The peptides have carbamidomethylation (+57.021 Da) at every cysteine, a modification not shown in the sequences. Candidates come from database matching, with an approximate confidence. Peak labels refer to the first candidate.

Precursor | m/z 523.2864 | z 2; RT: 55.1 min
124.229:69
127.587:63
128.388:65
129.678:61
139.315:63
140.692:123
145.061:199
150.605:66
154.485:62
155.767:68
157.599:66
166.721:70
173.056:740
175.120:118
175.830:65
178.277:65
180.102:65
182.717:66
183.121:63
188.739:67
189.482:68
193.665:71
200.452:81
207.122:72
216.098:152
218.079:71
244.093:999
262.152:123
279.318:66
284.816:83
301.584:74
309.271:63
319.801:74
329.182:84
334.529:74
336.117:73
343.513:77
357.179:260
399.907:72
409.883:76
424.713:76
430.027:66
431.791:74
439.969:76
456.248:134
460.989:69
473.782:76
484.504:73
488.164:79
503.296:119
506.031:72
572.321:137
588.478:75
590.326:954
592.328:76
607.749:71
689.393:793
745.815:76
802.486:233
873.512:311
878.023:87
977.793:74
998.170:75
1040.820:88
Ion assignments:
175.120 → y1
262.152 → y2
503.296 → y4
590.326 → y5
689.393 → y6
802.486 → y7
873.512 → y8
173.056 → b1
244.093 → b2
357.179 → b3
456.248 → b4
572.321 → y5-H2O
145.061 → a1
216.098 → a2
329.182 → a3
Possible identities:
1. [Carbamyl]-EALVSQLSR (confidence 0.99)
Chemical formula: C43H76N14O16
Error: +1.8 ppm
Explained intensity: 60%
Organism: Homo sapiens
Order taken from the database: Q6-L7

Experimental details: Organism: Homo sapiens. Recorded for this sample: clinical group: histologically normal; time: adult; material: esophagus; extract: basic reversed-phase peptide fractionation; method: basic reversed-phase fractionation, LTQ Orbitrap Elite; fraction: 06. For digestion, trypsin was used. Frag. method: HCD.